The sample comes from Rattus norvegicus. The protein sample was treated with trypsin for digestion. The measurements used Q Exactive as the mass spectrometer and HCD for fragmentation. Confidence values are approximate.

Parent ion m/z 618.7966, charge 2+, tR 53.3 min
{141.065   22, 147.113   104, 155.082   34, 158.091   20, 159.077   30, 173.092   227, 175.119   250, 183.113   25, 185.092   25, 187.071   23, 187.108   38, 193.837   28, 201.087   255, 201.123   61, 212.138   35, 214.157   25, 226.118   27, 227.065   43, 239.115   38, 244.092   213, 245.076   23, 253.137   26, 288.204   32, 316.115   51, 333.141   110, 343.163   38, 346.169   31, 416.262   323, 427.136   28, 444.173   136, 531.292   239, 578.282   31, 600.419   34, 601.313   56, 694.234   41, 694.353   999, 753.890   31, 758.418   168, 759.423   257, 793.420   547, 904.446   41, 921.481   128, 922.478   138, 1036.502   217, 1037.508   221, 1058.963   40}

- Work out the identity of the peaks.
  175.119: y1 +R | 416.262: y4 +AAV | 531.292: y5 +D | 694.353: y6 +Y | 793.420: y7 +V | 921.481: y8 +Q | 1036.502: y9 +D | 201.087: b2 +AE | 316.115: b3 +D | 444.173: b4 +Q | 158.091: y1-NH3 | 904.446: y8-NH3 | 173.092: a2 | 159.077: int DA-CO | 187.071: int DA | 227.065: int ED-H2O | 244.092: int DQ | 245.076: int ED | 343.163: int DQV | 922.478: y8 iso1 | 1037.508: y9 iso1

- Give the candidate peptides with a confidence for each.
  #1 AEDQVYDAAVR: 0.99

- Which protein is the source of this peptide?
  Kelch-like protein 7 (Klhl7, Q5XHZ6), residues 203 to 213 (other genes whose proteins hold it: 1).